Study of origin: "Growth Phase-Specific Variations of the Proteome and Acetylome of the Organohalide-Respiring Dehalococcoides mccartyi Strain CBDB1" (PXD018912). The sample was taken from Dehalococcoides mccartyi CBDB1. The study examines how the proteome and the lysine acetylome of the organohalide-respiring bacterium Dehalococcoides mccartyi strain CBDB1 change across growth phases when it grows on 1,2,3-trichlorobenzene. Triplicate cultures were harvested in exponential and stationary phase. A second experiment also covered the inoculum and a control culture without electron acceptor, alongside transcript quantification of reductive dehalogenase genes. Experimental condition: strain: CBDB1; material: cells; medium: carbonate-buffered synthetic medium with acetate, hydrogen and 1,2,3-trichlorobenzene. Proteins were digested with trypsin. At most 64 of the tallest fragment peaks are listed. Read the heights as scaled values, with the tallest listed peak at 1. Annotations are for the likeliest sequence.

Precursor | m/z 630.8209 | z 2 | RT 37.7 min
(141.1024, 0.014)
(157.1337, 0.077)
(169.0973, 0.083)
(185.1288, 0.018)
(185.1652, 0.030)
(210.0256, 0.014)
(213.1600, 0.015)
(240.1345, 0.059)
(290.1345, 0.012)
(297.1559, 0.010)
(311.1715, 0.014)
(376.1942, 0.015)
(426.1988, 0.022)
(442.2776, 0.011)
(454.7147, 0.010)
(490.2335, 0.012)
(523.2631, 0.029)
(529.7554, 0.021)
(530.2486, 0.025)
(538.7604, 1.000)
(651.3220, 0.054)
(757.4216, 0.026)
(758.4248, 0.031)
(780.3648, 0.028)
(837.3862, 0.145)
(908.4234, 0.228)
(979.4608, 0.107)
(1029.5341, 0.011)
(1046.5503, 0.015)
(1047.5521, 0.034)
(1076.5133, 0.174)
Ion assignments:
376.1942	y3
523.2631	y4
651.3220	y5
780.3648	y6
837.3862	y7
908.4234	y8
454.7147	y8^2+
979.4608	y9
490.2335	y9^2+
1076.5133	y10
538.7604	y10^2+
185.1288	b2
529.7554	y10-18^2+
530.2486	y10-17^2+
157.1337	a2
141.1024	int(PA-28)
169.0973	int(PA)
240.1345	int(PAA)
297.1559	int(PAAG)
426.1988	int(PAAGE)
Potential peptides:
  AIPAAGEQFNSR [0.99]
Matched intensity: 91%
Cleavages seen: 8 of 11
Source protein: Protein GrpE (grpE, A0A916KN20)
Precursor neutral mass: 1259.627 Da
Order not shown by the fragments: A1-I2, N10-R12